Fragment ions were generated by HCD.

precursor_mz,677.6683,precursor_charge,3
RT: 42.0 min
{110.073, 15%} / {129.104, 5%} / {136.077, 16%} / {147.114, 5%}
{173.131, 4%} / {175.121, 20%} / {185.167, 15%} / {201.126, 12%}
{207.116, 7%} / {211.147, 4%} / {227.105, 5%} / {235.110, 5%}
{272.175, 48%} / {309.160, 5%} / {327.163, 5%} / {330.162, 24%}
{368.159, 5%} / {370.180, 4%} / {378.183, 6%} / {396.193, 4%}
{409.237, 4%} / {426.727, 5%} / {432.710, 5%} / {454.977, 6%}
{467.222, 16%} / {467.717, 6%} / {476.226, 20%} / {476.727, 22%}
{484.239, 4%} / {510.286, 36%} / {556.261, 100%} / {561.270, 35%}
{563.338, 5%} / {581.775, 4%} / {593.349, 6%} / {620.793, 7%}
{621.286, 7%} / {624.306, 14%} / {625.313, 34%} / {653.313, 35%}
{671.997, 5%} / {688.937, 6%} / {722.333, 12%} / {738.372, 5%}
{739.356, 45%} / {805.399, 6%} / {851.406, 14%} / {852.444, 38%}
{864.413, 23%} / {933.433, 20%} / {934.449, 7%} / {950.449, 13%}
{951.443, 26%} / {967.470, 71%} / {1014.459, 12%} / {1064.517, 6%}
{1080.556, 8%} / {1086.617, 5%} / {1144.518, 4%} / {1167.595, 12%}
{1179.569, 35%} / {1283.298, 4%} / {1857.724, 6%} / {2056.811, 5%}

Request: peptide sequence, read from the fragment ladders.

The precursor sits at m/z 677.6683 with charge 3+, so the neutral mass is 2029.983 Da.

y series | from C-terminus | start H2O + H+ (19.018):
y1 175.121: +156.103 = R
y2 272.175: +97.054 = P
y3 409.237: +137.062 = H
y4 510.286: +101.049 = T
y5 625.313: +115.027 = D
y6 739.356: +114.043 = N
y7 852.444: +113.088 = L/I
y8 967.470: +115.026 = D
y9 1080.556: +113.086 = L/I
y10 1167.595: +87.039 = S
Last y ion to whole peptide (MH+): 863.40 = residues not identified by this step

b ions read from the N-terminal end; the starting point is a proton (1.007):
b 330.162: +329.155 = residues not identified by this step
b 556.261: +226.099 = a gap consistent with E + P
b 653.313: +97.052 = P
b 864.413: +211.100 = a gap consistent with N + P
b 951.443: +87.030 = S
b 1064.517: +113.074 = L/I

What the steps support is [329.155 Da][226.099 Da]P[211.100 Da]SLDLNDTHPR; they leave the rest open. Read L as L or I.

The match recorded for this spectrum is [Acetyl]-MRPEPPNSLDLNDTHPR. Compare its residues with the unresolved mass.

[Acetyl]-MR weighs 329.152, for the gap of 329.155.
PE weighs 226.095, for the gap of 226.099.
PN weighs 211.096, for the gap of 211.100.
Calculated mass 2029.964 Da; observed 2029.983 Da.

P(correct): 0.99
Annotation: imm(H) 110.073, SL-CO internal 173.131, y1 175.121, SL internal 201.126, PE internal 227.105, y2 272.175, PPN internal 309.160, b5^2 327.163, b2 330.162, y6^2 370.180, PPNS internal 396.193, y3 409.237, y7^2 426.727, b7^2 432.710, b8-H2O^2 467.222, b8-NH3^2 467.717, b8^2 476.226, b8^2 M+1 476.727, y8^2 484.239, y4 510.286, b4 556.261, b10-NH3^2 581.775, PPNSLD internal 624.306, y5 625.313, b5 653.313, parent-NH3^3 671.997, y6-NH3 722.333, y13^2 738.372, y6 739.356, y7 852.444, b7 864.413, b8-H2O 933.433, y8-NH3 950.449, b8 951.443, y8 967.470, b9 1064.517, y9 1080.556, y10 1167.595, b10 1179.569